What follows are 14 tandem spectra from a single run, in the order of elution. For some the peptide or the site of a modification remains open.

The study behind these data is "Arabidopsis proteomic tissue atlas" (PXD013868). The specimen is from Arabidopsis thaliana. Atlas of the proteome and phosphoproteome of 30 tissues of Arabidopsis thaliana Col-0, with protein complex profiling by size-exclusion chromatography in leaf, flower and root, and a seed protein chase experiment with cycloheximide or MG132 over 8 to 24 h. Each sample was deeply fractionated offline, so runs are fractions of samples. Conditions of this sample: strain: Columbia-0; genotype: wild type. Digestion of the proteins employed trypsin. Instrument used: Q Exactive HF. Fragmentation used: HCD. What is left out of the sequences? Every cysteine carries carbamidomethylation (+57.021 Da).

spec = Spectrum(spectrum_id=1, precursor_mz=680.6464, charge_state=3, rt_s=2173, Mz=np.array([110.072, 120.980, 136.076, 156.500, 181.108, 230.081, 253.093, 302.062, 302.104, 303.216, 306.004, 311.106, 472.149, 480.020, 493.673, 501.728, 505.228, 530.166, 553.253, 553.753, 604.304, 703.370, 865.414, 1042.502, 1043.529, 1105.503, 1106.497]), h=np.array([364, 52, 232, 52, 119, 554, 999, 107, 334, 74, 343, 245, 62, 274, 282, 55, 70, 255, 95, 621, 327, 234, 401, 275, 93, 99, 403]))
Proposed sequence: YM[+15.9949]PGKEEEEEVVN[+0.9840]GEKR
Probability correct: 0.80
Other contenders: something else - 0.20
Labelled peaks: 303.216 [y2] | 604.304 [y5] | 703.370 [y6] | 865.414 [y15^2] | 311.106 [b2] | 136.076 [Y immonium]

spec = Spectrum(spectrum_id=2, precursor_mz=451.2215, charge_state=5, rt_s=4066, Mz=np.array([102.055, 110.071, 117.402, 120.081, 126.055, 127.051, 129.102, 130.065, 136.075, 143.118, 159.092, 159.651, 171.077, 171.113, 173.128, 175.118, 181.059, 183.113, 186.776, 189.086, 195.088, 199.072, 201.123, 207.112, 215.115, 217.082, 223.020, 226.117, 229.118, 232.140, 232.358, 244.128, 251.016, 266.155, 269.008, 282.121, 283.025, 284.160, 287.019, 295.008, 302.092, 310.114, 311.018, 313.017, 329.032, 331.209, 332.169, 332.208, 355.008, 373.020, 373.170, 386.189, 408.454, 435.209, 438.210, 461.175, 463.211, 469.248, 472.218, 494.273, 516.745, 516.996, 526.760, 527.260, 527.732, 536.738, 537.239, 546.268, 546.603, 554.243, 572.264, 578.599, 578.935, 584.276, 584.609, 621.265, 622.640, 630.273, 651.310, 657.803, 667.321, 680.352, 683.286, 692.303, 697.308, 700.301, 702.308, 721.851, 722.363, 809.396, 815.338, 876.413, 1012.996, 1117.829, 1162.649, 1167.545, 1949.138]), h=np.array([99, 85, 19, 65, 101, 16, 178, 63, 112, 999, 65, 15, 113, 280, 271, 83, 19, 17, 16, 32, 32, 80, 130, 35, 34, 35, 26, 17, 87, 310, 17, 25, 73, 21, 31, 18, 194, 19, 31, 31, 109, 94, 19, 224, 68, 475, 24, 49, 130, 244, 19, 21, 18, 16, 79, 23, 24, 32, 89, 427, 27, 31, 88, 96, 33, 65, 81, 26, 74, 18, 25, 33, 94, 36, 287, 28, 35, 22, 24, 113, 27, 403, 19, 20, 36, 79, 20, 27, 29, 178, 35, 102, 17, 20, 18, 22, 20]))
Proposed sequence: AVESLN[+0.9840]GHKFDDKEWYVGR with an M+1 precursor
Probability correct: 0.90
Monoisotopic mass: 2250.0705 Da | Taxon: Arabidopsis thaliana | Stretches of unproven order: A1-V2, S4-L5, H8-F10
Labelled peaks: 175.118 [y1] | 232.140 [y2] | 331.209 [y3] | 494.273 [y4] | 680.352 [y5] | 809.396 [y6] | 526.760 [y8^2] | 1167.545 [y9] | 584.276 [y9^2] | 527.260 [y12^3] | 546.268 [y13^3] | 876.413 [y14^2] | 584.609 [y14^3] | 651.310 [y16^3] | 171.113 [b2] | 657.803 [b12^2] | 721.851 [b13^2] | 215.115 [y2-17] | 332.169 [y5-17^2] | 143.118 [a2] | 173.128 [int. SL-28] | 183.113 [int. SL-18] | 189.086 [int. ES-28] | 195.088 [int. GH] | 199.072 [int. ES-18] | 201.123 [int. SL] | 217.082 [int. ES] | 229.118 [int. VE] | 244.128 [int. DK] | 310.114 [int. N[+0.9840]GH] | 373.170 [int. DKE] | 438.210 [int. N[+0.9840]GHK] | 102.055 [E immonium] | 110.071 [H immonium] | 120.081 [F immonium] | 136.075 [Y immonium] | 159.092 [W immonium] | 546.603 [y13^3 isotope]

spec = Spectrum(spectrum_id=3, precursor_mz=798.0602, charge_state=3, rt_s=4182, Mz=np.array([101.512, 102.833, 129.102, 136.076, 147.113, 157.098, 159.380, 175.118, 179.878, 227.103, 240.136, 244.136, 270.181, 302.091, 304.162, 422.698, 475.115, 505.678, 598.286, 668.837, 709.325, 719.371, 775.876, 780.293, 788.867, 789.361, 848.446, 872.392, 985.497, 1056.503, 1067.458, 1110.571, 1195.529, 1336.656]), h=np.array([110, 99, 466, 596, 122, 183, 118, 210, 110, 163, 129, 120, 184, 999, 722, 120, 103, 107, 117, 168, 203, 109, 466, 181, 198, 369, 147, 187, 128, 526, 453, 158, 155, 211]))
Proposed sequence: HVEGTQGYLAPEYVEN[+0.9840]GVITSK
Probability correct: 0.80
Other contenders: something else - 0.20
Labelled peaks: 147.113 [y1] | 848.446 [y8] | 1110.571 [y10] | 1336.656 [y12] | 668.837 [y12^2] | 985.497 [y18^2] | 709.325 [b7] | 872.392 [b8] | 1056.503 [b10] | 129.102 [y1-18] | 270.181 [int. GVI] | 136.076 [Y immonium]

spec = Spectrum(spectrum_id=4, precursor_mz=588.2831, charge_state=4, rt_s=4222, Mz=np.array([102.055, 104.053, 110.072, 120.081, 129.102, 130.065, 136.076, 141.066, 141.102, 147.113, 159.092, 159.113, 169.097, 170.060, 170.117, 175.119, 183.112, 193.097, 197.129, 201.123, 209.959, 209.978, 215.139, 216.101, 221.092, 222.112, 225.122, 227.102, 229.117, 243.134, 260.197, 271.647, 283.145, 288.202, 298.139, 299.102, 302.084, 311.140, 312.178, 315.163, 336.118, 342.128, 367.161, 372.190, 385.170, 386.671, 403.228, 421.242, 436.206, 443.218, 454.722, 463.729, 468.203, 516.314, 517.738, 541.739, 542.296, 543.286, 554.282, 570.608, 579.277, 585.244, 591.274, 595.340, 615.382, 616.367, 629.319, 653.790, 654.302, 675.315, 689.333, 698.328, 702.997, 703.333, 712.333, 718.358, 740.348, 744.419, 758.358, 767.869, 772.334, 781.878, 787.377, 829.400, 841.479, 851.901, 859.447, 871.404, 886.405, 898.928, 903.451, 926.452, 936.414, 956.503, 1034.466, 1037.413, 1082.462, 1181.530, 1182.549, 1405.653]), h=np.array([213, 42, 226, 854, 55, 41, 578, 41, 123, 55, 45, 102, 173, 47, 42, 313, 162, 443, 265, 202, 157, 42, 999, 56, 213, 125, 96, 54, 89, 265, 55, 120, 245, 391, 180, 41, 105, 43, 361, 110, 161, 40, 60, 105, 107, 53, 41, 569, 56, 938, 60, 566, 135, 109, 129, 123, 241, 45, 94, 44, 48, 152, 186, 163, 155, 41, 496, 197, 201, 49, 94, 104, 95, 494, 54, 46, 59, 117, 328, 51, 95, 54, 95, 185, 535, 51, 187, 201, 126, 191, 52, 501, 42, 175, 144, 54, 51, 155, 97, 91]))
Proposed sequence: ELFYSFHRDEVPAESVMHR with an M+1 precursor
Probability correct: 0.99
Monoisotopic mass: 2348.1008 Da | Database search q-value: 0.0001 | Stretches of unproven order: E1-L2, F3-Y4, H7-V11
Labelled peaks: 175.119 [y1] | 312.178 [y2] | 443.218 [y3] | 222.112 [y3^2] | 271.647 [y4^2] | 629.319 [y5] | 315.163 [y5^2] | 758.358 [y6] | 829.400 [y7] | 926.452 [y8] | 463.729 [y8^2] | 781.878 [y13^2] | 570.608 [y14^3] | 898.928 [y15^2] | 702.997 [y17^3] | 243.134 [b2] | 712.333 [b11^2] | 740.348 [y6-18] | 454.722 [y8-18^2] | 225.122 [b2-18] | 372.190 [b3-18] | 653.790 [b10-18^2] | 1405.653 [b11-18] | 703.333 [b11-18^2] | 851.901 [b14-18^2] | 102.055 [a1] | 215.139 [a2] | 141.102 [int. PA-28] | 169.097 [int. PA] | 197.129 [int. VP] | 201.123 [int. EV-28] | 229.117 [int. EV] | 283.145 [int. FY-28] | 298.139 [int. PAE] | 311.140 [int. FY] | 385.170 [int. PAES] | 104.053 [M immonium] | 110.072 [H immonium] | 120.081 [F immonium] | 136.076 [Y immonium]

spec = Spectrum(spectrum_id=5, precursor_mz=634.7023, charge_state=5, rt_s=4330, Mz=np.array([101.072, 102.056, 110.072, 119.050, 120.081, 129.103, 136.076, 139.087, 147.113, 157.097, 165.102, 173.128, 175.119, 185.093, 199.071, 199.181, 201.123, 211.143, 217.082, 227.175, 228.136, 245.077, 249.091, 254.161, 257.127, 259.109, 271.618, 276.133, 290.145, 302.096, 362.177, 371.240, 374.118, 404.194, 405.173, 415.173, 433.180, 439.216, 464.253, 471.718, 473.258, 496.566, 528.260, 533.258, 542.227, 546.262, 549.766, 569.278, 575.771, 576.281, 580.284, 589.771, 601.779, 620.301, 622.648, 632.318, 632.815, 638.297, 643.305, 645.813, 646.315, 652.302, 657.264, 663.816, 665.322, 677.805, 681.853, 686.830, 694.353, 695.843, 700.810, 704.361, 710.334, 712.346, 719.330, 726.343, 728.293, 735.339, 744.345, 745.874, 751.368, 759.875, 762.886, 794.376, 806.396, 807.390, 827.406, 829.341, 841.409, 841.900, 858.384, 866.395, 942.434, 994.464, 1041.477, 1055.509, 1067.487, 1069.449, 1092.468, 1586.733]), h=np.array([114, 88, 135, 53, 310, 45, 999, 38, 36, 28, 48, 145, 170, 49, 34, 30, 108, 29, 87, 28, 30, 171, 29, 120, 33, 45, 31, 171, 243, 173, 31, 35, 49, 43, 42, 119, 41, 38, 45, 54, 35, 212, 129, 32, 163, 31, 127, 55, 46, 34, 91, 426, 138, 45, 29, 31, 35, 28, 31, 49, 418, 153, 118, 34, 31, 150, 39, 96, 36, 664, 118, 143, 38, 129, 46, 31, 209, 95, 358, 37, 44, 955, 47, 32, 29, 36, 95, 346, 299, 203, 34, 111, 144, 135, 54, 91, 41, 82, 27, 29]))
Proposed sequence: RPWEQQTDHLVQYPSTM[+15.9949]LLTADHDDR with an M+1 precursor
Probability correct: 0.99
Monoisotopic mass: 3167.4731 Da | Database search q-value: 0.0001 | Stretches of unproven order: R1-P2, W3-E4, Q5-D8, P14-S15
Labelled peaks: 175.119 [y1] | 290.145 [y2] | 405.173 [y3] | 542.227 [y4] | 271.618 [y4^2] | 657.264 [y5] | 728.293 [y6] | 829.341 [y7] | 415.173 [y7^2] | 942.434 [y8] | 471.718 [y8^2] | 1055.509 [y9] | 528.260 [y9^2] | 601.779 [y10^2] | 652.302 [y11^2] | 744.345 [y13^2] | 496.566 [y13^3] | 254.161 [b2] | 569.278 [b4] | 1041.477 [b8] | 589.771 [b9^2] | 646.315 [b10^2] | 695.843 [b11^2] | 759.875 [b12^2] | 841.409 [b13^2] | 620.301 [y11-64^2] | 643.305 [y11-18^2] | 712.346 [y13-64^2] | 735.339 [y13-18^2] | 807.390 [b6-18] | 404.194 [b6-18^2] | 751.368 [b12-17^2] | 157.097 [int. PS-28] | 185.093 [int. PS] | 199.071 [int. TD-18] | 199.181 [int. LL-28] | 217.082 [int. TD] | 227.175 [int. LL] | 228.136 [int. VQ] | 249.091 [int. TM[+15.9949]] | 257.127 [int. QQ] | 362.177 [int. TM[+15.9949]L] | 546.262 [int. PSTM[+15.9949]L] | 101.072 [Q immonium] | 102.056 [E immonium] | 110.072 [H immonium] | 136.076 [Y immonium]

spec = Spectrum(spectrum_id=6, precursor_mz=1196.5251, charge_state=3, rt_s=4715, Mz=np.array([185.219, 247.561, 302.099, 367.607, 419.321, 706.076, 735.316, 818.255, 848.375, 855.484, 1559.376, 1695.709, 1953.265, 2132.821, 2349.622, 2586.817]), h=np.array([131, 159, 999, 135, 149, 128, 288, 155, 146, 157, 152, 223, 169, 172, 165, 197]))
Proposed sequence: FHDQPYCNNLLTQMQPSNTDSM[+15.9949]LVEENSEK with an M+2 precursor
Probability correct: 0.50
Other contenders: something else - 0.50
Labelled peaks: 735.316 [y6] | 1695.709 [y15] | 848.375 [y15^2]

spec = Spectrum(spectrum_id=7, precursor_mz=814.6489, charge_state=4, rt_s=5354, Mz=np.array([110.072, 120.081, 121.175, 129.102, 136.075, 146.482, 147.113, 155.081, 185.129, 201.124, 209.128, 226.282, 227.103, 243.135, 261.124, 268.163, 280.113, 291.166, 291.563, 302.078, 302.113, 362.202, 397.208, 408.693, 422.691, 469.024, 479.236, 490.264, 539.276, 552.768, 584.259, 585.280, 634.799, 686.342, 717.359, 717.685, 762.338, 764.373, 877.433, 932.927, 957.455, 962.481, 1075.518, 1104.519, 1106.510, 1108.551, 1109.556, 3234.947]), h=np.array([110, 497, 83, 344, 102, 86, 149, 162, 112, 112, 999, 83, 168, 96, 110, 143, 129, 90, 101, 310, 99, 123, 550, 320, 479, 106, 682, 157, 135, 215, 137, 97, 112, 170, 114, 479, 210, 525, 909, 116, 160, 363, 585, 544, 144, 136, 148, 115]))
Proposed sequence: KACSHPYLFPGIEPEPFEEGEHLVQASGK with an M+2 precursor
Probability correct: 0.90
Monoisotopic mass: 3252.5550 Da | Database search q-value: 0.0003 | Stretches of unproven order: K1-H5, P6-Y7, P10-I12, P14-E15, P16-V24, S27-G28
Labelled peaks: 147.113 [y1] | 291.166 [y3] | 362.202 [y4] | 490.264 [y5] | 764.373 [y14^2] | 877.433 [y16^2] | 585.280 [y16^3] | 1075.518 [y20^2] | 717.359 [y20^3] | 584.259 [b5] | 422.691 [b7^2] | 957.455 [b8] | 479.236 [b8^2] | 1104.519 [b9] | 552.768 [b9^2] | 686.342 [b12^2] | 129.102 [y1-18] | 932.927 [y17-18^2] | 1106.510 [b19-17^2] | 155.081 [int. PG] | 227.103 [int. EP] | 243.135 [int. IE] | 261.124 [int. PY] | 268.163 [int. PGI] | 397.208 [int. PGIE] | 110.072 [H immonium] | 120.081 [F immonium] | 136.075 [Y immonium]

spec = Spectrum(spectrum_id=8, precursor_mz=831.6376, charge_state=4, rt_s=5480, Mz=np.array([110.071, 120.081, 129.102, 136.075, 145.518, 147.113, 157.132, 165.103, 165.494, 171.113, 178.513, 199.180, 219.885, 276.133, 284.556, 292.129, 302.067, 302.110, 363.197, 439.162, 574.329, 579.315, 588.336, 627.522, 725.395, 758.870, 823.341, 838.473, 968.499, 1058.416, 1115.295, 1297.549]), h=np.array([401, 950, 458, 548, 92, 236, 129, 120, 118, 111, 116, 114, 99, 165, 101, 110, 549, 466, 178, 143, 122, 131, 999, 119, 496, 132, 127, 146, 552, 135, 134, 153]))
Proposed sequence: FGSM[+15.9949]FQNPDFQIDKDSYEYGVLHPVASSK with an M+1 precursor
Probability correct: 0.55
Other contenders: FGSM[+15.9949]FQN[+0.9840]PDFQIDKDSYEYGVLHPVASSK - 0.25; FGSM[+15.9949]FQNPDFQ[+0.9840]IDKDSYEYGVLHPVASSK - 0.05; FGSM[+15.9949]FQ[+0.9840]NPDFQIDKDSYEYGVLHPVASSK - 0.05
A deamidated peptide is hard to tell from a heavier isotope of the unmodified one.
Labelled peaks, taking the likeliest candidate: 147.113 [y1] | 588.336 [y6] | 725.395 [y7] | 363.197 [y7^2] | 838.473 [y8] | 579.315 [y11^2] | 292.129 [b3] | 439.162 [b4] | 129.102 [y1-18] | 1297.549 [b11-18] | 171.113 [int. VA] | 276.133 [int. FQ] | 110.071 [H immonium] | 120.081 [F immonium] | 136.075 [Y immonium]

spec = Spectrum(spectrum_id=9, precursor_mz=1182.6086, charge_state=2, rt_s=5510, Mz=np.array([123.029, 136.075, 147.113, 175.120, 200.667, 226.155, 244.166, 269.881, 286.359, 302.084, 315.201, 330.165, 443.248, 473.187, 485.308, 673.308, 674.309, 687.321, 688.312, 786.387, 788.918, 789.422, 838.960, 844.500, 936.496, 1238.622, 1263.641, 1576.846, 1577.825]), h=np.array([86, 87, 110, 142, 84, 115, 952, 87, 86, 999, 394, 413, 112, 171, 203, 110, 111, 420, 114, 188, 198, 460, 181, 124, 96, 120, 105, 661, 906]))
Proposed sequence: TLDLEDVPQLHDTDSVVGLAPK with an M+2 precursor
Probability correct: 0.80
Other contenders: TLDLEDVPQ[+0.9840]LHDTDSVVGLAPK with an M+1 precursor - 0.10
A deamidated peptide is hard to tell from a heavier isotope of the unmodified one.
Labelled peaks, taking the likeliest candidate: 147.113 [y1] | 244.166 [y2] | 315.201 [y3] | 485.308 [y5] | 1238.622 [y12] | 1576.846 [y15] | 788.918 [y15^2] | 330.165 [b3] | 443.248 [b4] | 687.321 [b6] | 786.387 [b7] | 226.155 [y2-18] | 473.187 [int. DLED] | 789.422 [y15^2 isotope]

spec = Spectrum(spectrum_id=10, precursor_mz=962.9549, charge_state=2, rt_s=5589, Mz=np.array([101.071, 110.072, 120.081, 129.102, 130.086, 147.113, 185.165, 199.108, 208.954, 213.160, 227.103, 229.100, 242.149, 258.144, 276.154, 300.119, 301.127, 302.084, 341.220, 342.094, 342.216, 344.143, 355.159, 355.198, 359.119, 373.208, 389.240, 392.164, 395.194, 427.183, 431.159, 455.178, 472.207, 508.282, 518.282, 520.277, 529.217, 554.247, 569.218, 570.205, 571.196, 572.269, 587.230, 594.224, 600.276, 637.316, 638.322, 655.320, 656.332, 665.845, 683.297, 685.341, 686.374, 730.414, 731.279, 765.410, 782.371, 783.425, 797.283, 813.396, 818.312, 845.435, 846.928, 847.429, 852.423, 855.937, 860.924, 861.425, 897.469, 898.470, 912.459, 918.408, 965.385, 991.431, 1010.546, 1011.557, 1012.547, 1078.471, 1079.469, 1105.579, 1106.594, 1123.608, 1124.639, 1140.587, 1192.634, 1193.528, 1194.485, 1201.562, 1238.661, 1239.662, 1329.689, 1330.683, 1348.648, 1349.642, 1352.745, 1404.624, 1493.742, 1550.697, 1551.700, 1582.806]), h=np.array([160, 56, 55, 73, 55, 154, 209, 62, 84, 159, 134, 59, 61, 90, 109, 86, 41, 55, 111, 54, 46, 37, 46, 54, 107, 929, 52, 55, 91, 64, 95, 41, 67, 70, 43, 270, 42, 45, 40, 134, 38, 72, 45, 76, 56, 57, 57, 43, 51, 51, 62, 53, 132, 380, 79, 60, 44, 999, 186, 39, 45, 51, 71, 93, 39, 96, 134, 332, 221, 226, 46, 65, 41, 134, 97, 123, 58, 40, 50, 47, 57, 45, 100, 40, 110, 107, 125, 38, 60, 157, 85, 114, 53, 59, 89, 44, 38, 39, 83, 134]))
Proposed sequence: SDPMYHSFIDPIFPEK with an M+2 precursor
Probability correct: 0.99
Monoisotopic mass: 1921.8920 Da | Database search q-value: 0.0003 | Stretches of unproven order: S1-D2, P11-I12
Labelled peaks: 147.113 [y1] | 276.154 [y2] | 373.208 [y3] | 520.277 [y4] | 730.414 [y6] | 845.435 [y7] | 1105.579 [y9] | 1192.634 [y10] | 1329.689 [y11] | 860.924 [y14^2] | 300.119 [b3] | 431.159 [b4] | 594.224 [b5] | 731.279 [b6] | 818.312 [b7] | 965.385 [b8] | 1078.471 [b9] | 1550.697 [b13] | 129.102 [y1-18] | 130.086 [y1-17] | 258.144 [y2-18] | 355.198 [y3-18] | 656.332 [y11-18^2] | 852.423 [y14-17^2] | 392.164 [int. PMY] | 110.072 [H immonium] | 120.081 [F immonium] | 861.425 [y14^2 isotope] | 1079.469 [b9 isotope] | 1330.683 [y11 isotope] | 1551.700 [b13 isotope]

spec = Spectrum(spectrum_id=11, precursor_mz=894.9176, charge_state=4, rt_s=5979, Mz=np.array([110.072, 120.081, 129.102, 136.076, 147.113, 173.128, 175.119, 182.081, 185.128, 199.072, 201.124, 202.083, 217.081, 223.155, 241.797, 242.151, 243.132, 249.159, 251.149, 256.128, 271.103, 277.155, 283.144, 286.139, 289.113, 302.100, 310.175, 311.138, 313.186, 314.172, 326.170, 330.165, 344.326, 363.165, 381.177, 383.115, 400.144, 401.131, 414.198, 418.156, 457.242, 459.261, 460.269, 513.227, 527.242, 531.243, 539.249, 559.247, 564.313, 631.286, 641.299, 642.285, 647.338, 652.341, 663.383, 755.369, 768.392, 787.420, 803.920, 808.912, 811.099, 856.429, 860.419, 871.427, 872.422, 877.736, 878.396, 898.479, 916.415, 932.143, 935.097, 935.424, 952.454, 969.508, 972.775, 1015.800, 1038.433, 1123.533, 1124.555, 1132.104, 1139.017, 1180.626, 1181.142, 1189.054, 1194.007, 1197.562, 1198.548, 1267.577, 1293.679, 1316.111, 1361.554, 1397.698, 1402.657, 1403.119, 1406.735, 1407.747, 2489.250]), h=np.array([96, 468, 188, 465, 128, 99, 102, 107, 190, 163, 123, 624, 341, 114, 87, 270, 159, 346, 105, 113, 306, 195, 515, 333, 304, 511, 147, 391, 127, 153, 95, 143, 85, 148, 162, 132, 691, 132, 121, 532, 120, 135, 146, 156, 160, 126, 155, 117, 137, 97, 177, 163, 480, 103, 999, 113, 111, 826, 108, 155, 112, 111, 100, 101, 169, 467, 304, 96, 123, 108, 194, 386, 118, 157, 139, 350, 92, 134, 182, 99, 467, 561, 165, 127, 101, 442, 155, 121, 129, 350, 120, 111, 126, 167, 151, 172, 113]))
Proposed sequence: SNSELGAIGDPSAVGPMHDQMHNLQM[+15.9949]LEAAFYK with an M+2 precursor
Probability correct: 0.70
Other contenders: SNSELGAIGDPSAVGPMHDQM[+15.9949]HNLQMLEAAFYK with an M+2 precursor - 0.10; SNSELGAIGDPSAVGPM[+15.9949]HDQMHNLQMLEAAFYK with an M+2 precursor - 0.10
The doubt is over which residue is modified.
Labelled peaks, taking the likeliest candidate: 147.113 [y1] | 310.175 [y2] | 457.242 [y3] | 1139.017 [y19^2] | 1267.577 [y22^2] | 1316.111 [y23^2] | 877.736 [y23^3] | 935.097 [y25^3] | 972.775 [y26^3] | 202.083 [b2] | 289.113 [b3] | 418.156 [b4] | 531.243 [b5] | 129.102 [y1-18] | 256.128 [y4-17^2] | 271.103 [b3-18] | 400.144 [b4-18] | 401.131 [b4-17] | 513.227 [b5-18] | 641.299 [b7-18] | 642.285 [b7-17] | 755.369 [b8-17] | 242.151 [int. LGA] | 286.139 [int. IGD] | 314.172 [int. LEA] | 330.165 [int. SEL] | 110.072 [H immonium] | 120.081 [F immonium] | 136.076 [Y immonium] | 935.424 [y25^3 isotope]

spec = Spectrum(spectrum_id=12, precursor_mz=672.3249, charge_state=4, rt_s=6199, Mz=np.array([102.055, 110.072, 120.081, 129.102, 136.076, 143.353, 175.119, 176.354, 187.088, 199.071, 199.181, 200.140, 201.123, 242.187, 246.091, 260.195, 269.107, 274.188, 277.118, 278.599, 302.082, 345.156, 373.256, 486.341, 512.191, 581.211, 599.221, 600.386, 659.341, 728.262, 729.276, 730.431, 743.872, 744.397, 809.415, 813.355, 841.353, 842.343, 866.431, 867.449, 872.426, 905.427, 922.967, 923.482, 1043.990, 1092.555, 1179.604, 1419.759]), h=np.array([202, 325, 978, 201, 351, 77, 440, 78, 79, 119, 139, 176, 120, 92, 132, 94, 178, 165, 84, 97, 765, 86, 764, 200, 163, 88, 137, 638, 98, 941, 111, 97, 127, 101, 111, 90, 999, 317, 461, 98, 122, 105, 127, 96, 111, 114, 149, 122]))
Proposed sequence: HMNESEIINMVAHSSEFENIVVR with an M+1 precursor
Probability correct: 0.99
Monoisotopic mass: 2684.2687 Da | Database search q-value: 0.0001 | Stretches of unproven order: H1-M2, N3-E4, V11-H13, S15-E18
Labelled peaks: 175.119 [y1] | 274.188 [y2] | 373.256 [y3] | 486.341 [y4] | 600.386 [y5] | 1092.555 [y9] | 1179.604 [y10] | 743.872 [y13^2] | 809.415 [y14^2] | 866.431 [y15^2] | 922.967 [y16^2] | 269.107 [b2] | 512.191 [b4] | 599.221 [b5] | 728.262 [b6] | 841.353 [b7] | 581.211 [b5-18] | 813.355 [a7] | 246.091 [int. MN] | 277.118 [int. EF] | 345.156 [int. NMV] | 102.055 [E immonium] | 110.072 [H immonium] | 120.081 [F immonium]

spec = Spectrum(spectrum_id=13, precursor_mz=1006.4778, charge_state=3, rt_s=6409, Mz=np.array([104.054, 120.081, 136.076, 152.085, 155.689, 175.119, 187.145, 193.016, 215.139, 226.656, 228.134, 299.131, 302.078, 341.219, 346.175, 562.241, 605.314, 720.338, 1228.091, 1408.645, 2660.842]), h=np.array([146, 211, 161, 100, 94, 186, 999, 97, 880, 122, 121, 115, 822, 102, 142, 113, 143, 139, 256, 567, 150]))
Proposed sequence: TLMTDPNSPIIDFYPTDFEVDMNGKR with an M+1 precursor
Probability correct: 0.90
Monoisotopic mass: 3015.3994 Da | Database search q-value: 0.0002 | Stretches of unproven order: T1-L2, T4-D5, P6-Y14, P15-V20, M22-K25
Labelled peaks: 175.119 [y1] | 605.314 [y5] | 720.338 [y6] | 1408.645 [y12] | 1228.091 [y21^2] | 215.139 [b2] | 346.175 [b3] | 562.241 [b5] | 187.145 [a2] | 299.131 [int. PNS] | 104.054 [M immonium] | 120.081 [F immonium] | 136.076 [Y immonium]

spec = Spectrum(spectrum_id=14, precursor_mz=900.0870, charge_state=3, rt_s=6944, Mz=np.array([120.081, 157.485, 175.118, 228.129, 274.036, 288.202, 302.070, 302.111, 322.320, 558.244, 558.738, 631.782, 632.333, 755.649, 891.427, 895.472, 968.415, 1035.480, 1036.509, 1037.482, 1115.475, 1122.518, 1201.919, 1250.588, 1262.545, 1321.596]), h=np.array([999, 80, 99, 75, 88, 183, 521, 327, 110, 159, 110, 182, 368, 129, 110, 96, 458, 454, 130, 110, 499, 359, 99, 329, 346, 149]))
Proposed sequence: HDMVEDLQFFIAGASGSCVGSAEIR with an M+2 precursor
Probability correct: 0.90
Monoisotopic mass: 2695.2370 Da | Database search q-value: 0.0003 | Stretches of unproven order: H1-Q8, G13-A14, G16-S17, C18-V19, G20-E23
Labelled peaks: 175.118 [y1] | 288.202 [y2] | 632.333 [y6] | 891.427 [y8] | 1035.480 [y10] | 1122.518 [y11] | 1250.588 [y13] | 1321.596 [y14] | 968.415 [b8] | 1115.475 [b9] | 558.244 [b9^2] | 1262.545 [b10] | 631.782 [b10^2] | 120.081 [F immonium]